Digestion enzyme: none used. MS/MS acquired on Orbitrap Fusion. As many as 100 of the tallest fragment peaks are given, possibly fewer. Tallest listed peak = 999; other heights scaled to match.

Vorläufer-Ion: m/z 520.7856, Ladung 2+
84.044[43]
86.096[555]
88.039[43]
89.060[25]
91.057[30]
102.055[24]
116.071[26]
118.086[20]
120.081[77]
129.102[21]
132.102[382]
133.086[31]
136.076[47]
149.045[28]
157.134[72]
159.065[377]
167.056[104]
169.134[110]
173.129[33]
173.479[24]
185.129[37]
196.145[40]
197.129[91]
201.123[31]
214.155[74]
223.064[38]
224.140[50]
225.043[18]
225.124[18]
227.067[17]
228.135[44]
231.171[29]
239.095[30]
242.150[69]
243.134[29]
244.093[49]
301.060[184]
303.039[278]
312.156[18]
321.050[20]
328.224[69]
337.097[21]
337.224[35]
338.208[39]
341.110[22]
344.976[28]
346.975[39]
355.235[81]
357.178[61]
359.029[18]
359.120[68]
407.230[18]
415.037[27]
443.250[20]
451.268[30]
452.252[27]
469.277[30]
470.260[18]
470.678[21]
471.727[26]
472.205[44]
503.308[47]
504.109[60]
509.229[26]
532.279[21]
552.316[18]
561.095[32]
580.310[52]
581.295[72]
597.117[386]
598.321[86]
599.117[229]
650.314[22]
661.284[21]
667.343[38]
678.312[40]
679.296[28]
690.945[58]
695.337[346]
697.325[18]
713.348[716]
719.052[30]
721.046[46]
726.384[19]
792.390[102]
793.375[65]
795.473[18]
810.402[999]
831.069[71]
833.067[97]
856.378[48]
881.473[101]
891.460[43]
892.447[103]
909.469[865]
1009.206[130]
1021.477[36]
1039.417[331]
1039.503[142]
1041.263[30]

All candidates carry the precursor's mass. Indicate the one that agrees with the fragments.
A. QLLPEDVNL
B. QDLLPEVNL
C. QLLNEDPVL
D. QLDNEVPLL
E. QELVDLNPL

The peptide is QLLNEDPVL (C). Per candidate, the matched b and y ions number 4 for A, 5 for B, 11 for C, 4 for D and 3 for E.

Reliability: very strong
Peak identities: 810.402 is b7 | 909.469 is b8 | 713.348 is b6 | 86.096 is immonium L/I | 132.102 is y1 | 695.337 is b6-18 | 169.134 is int. PV-28 | 892.447 is b8-17 | 792.390 is b7-18 | 881.473 is a8 | 197.129 is int. PV | 598.321 is b5 | 355.235 is b3 | 214.155 is a2 | 581.295 is b5-17 | 328.224 is y3 | 242.150 is b2 | 359.120 is int. NED | 793.375 is b7-17 | 357.178 is int. LNE | 580.310 is b5-18 | 224.140 is b2-18 | 244.093 is int. NE | 228.135 is int. LN | 472.205 is int. LNED | 891.460 is b8-18 | 88.039 is immonium D | 84.044 is immonium E-18 | 338.208 is b3-17 | 337.224 is b3-18 | 451.268 is b4-18 | 469.277 is b4 | 231.171 is y2 | 452.252 is b4-17 | 102.055 is immonium E | 341.110 is int. NED-18 | 443.250 is y4 | 312.156 is int. DPV | 225.124 is b2-17 | 470.260 is int. LLNE